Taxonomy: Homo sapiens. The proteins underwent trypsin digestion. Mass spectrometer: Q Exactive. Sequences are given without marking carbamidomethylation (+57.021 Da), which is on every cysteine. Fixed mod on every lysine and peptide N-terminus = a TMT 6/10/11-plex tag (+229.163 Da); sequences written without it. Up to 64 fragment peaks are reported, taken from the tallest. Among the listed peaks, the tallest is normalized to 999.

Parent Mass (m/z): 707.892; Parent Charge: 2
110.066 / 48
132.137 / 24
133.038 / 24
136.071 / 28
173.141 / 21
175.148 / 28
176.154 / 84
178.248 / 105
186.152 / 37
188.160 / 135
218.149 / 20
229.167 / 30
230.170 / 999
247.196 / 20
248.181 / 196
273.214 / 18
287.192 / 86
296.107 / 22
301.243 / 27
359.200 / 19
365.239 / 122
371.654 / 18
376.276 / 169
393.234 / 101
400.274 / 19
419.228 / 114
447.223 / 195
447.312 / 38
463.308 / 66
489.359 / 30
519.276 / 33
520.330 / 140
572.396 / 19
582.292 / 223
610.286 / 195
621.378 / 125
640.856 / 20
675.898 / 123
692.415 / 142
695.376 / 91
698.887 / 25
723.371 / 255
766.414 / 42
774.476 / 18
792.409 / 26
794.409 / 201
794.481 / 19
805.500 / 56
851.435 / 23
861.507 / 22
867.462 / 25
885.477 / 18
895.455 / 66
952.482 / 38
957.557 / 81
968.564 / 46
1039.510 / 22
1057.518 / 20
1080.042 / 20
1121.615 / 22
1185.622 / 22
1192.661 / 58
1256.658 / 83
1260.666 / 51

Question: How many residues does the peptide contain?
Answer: 9 residues in total.

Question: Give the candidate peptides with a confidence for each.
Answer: GCYLATGSK
Confidence: secure
Not ruled out: -

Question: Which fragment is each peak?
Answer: 230.17: cleaved tag | 287.19: b1 | 376.28: y1 | 419.23: a2 | 447.22: b2 | 463.31: y2 | 520.33: y3 | 582.29: a3 | 610.29: b3 | 621.38: y4 | 692.42: y5 | 695.38: a4 | 698.89: precursor-H2O(2+) | 723.37: b4 | 766.41: a5 | 794.41: b5 | 805.50: y6 | 867.46: a6 | 895.46: b6 | 952.48: b7 | 968.56: y7 | 1039.51: b8

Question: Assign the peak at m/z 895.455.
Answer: m/z: 895.455 | Ion: b6 | Description: the first 6 residues (GCYLAT), charge 1+

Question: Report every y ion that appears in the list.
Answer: y1, y2, y3, y4, y5, y6 and y7.

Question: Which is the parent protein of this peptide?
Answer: Gem-associated protein 5 (GEMIN5, Q8TEQ6), residues 239 to 247.

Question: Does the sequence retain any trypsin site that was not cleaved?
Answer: No.